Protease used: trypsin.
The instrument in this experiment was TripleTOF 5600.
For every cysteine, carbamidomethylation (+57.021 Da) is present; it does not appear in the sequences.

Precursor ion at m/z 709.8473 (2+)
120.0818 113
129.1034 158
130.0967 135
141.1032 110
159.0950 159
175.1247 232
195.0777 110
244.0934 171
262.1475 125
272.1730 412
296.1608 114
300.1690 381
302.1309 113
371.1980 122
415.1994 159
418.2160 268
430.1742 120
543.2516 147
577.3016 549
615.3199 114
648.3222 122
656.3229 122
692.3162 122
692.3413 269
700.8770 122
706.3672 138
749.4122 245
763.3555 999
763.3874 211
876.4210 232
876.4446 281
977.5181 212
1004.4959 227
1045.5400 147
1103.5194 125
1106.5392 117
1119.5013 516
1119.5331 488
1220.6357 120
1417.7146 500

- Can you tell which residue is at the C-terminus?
  Arginine, written R.

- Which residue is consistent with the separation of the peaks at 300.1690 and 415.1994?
  Measured gap 115.0304 versus residue mass 115.0269: a match to aspartate (D).

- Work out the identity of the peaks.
  577.3016: y5, 692.3162: y6 +D, 763.3555: y7 +A, 876.4446: y8 +L, 1004.4959: y9 +Q, 1119.5331: y10 +D, 300.1690: b2 +LW, 415.1994: b3 +D, 543.2516: b4 +Q, 371.1980: y3-H2O, 272.1730: a2, 244.0934: int. DQ, 430.1742: int. WDQ

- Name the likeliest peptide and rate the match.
  - LWDQLADSTVDR	99%

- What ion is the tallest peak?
  The annotation at m/z 763.3555 is y7, which stands for the last 7 residues (ADSTVDR), charge 1+.